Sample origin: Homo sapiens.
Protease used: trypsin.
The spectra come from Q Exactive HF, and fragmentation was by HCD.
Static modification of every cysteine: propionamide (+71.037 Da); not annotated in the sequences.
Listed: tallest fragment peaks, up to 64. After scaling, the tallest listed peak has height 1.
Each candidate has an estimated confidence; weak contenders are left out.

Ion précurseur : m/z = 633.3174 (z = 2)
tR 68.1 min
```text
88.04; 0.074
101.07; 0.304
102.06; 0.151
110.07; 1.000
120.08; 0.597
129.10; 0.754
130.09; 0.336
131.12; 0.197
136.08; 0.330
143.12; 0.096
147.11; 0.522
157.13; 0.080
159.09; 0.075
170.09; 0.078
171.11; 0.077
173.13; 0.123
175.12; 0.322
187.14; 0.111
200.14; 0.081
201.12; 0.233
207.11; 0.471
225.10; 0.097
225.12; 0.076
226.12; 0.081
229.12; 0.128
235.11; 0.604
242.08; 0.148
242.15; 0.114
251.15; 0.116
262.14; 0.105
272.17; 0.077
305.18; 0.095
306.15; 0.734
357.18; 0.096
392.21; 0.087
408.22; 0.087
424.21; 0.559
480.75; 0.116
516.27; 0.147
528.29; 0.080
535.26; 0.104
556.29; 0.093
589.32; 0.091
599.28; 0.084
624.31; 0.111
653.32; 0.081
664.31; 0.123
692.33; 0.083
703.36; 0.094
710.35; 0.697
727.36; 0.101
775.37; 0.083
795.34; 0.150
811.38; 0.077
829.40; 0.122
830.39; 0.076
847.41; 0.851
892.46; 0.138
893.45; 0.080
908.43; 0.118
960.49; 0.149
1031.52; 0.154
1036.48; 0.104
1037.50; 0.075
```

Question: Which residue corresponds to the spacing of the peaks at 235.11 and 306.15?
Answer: The separation is 71.04, consistent with alanine (A) at residue mass 71.04.

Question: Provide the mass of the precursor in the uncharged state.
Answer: In daltons, 1264.620, from (m/z − 1.00728) × 2.

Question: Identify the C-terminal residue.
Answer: Lysine [K].

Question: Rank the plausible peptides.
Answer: SFAIHGNFSGTK (very high, 99%)

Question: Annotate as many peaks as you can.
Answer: Imm-H 110.07, Imm-F 120.08, y1-H2O+ 129.10, y1-NH3+ 130.09, y1+ 147.11, a2+ 207.11, b2+ 235.11, int. IH 251.15, y3+ 305.18, b3+ 306.15, y4+ 392.21, y8++ 424.21, y9++ 480.75, a5+ 528.29, b5+ 556.29, precursor-H2O++ 624.31, y6+ 653.32, y7-H2O+ 692.33, y7+ 710.35, y8-H2O+ 829.40, y8-NH3+ 830.39, y8+ 847.41, y9+ 960.49, y10+ 1031.52

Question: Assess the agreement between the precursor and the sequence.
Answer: Calc. m/z 633.3173, error +0.2 ppm.

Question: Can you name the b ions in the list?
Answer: b2, b3 and b5.